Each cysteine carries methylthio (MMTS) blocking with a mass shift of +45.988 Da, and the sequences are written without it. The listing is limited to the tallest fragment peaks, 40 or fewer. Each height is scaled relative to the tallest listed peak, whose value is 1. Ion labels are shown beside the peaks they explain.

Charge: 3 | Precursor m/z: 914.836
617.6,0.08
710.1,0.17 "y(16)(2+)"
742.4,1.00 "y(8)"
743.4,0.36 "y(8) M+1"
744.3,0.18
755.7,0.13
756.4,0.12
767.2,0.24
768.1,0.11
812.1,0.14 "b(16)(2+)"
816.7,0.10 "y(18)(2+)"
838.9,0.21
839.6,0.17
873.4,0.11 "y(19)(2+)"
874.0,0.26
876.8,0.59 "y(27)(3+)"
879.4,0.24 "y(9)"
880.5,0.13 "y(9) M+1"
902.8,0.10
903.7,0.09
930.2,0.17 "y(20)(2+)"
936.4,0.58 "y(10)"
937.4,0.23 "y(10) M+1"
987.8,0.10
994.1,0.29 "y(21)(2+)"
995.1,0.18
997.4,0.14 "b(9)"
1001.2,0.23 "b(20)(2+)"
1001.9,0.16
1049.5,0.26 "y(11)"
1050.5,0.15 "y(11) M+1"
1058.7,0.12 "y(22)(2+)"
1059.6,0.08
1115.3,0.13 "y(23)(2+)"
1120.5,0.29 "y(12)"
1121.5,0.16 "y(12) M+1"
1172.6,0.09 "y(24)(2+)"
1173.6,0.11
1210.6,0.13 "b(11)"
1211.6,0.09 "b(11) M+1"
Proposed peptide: DLGLDLEKLNVNGGAIALGHPLAASGAR - 0.99
Molecular formula: C119H200N36O38 | Share of listed intensity explained: 72% | Cleavages seen: 15 of 27

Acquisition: Source organism: Bemisia tabaci. Conditions of this sample: material: whole adult insects; medium: cotton seedlings. The protease here was trypsin. Instrument used: LTQ Orbitrap Velos. Fragment m/z values are accurate only to about 0.5.